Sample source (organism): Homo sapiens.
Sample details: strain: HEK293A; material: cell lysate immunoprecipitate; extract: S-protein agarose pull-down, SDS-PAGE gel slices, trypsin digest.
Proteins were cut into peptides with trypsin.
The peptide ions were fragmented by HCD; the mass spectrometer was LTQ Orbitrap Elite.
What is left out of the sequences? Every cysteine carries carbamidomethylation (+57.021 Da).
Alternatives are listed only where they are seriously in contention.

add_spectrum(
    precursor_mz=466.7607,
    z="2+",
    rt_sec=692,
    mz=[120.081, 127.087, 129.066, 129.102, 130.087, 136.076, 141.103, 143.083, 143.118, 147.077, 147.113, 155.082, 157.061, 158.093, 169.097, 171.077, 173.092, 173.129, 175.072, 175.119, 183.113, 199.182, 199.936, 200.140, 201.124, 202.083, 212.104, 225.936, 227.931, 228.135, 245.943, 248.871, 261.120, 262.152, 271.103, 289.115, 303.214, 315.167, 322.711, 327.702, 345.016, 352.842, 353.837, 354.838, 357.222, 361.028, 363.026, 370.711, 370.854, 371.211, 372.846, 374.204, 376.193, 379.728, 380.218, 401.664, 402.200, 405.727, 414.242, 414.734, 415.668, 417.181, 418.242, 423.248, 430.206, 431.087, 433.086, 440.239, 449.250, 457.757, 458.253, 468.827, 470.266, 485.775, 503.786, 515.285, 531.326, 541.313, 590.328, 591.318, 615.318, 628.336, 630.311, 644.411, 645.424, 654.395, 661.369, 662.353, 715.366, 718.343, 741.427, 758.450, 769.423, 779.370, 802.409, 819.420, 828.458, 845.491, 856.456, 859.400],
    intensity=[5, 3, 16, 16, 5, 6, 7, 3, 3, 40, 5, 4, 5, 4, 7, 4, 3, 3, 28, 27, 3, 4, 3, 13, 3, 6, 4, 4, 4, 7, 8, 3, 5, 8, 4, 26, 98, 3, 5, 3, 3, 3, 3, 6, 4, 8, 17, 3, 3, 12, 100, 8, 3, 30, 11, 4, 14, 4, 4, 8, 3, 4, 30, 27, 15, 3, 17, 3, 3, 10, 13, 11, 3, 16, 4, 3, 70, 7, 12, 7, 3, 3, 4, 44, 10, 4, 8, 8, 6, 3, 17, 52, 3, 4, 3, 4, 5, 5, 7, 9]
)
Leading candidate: SSNLIDKR
Chance of being right: 0.99
PTMs: none
Elemental formula: C38H69N13O14
Calculated monoisotopic mass: 931.5087 Da
Precursor error: -2.0 ppm
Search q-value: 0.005
Protein: Cyclic GMP-AMP synthase (CGAS, Q8N884)
Organism: Homo sapiens
Precursor neutral mass: 931.507 Da
Cleavage: one end was not made by the enzyme
Interpreted peaks:
ion	m/z
y(1)	175.119
y(2)	303.214
y(3)	418.242
y(4)	531.326
y(5)	644.411
y(5)^2+	322.711
y(6)	758.450
y(6)^2+	379.728
y(7)	845.491
y(7)^2+	423.248
b(2)	175.072
b(3)	289.115
b(4)	402.200
b(5)	515.285
b(6)	630.311
y(1)-17	158.093
y(6)-17	741.427
y(7)-17	828.458
y(7)-18^2+	414.242
y(7)-17^2+	414.734
b(2)-18	157.061
b(3)-18	271.103
a(2)	147.077
a(3)	261.120
a(4)	374.204
prec-18^2+	457.757
prec-17^2+	458.253
int. NL-28	200.140
int. SN	202.083
int. NL	228.135
int. SNL	315.167